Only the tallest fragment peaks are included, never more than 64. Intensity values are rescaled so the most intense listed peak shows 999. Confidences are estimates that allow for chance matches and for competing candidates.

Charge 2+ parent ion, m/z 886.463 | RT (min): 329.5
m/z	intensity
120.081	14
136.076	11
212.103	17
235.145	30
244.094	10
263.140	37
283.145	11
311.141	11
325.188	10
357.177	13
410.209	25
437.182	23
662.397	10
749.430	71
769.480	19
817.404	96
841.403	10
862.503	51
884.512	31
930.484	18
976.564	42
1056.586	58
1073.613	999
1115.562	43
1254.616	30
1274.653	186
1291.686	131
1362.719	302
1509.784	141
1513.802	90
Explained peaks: 120.08 (immonium F) | 136.08 (immonium Y) | 212.10 (int(PN)) | 235.15 (a2) | 263.14 (b2) | 283.15 (int(YF-CO)) | 311.14 (int(YF)) | 325.19 (int(PNL)) | 410.21 (b3) | 437.18 (int(FAW(diox))) | 662.40 (y5) | 749.43 (y6) | 862.50 (y7) | 976.56 (y8) | 1056.59 (y9-NH3) | 1073.61 (y9) | 1274.65 (y10-NH3) | 1291.69 (y10) | 1362.72 (y11) | 1509.78 (y12)
Proposed sequence: VYFAW(diox)PNLSNLLFR (good)
PTMs: dioxidation on W5 | Monoisotopic mass: 1770.9093 Da | Intensity explained: 86% | Cleavages seen: 8 of 13

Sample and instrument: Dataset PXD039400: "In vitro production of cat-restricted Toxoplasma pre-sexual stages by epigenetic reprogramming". Species listed for the study: Homo sapiens and Toxoplasma gondii RH. Sample conditions: strain: RH AP2XII-1 mAID / AP2XI-2 mAID; material: infected human foreskin fibroblast cells; genotype: AP2XII-1 and AP2XI-2 conditional double knockdown (auxin-inducible degron); treatment: indole-3-acetic acid (AP2 depletion); time: 48 h; medium: DMEM with 10% fetal bovine serum. Digest: trypsin. Which instrument? Q Exactive HF.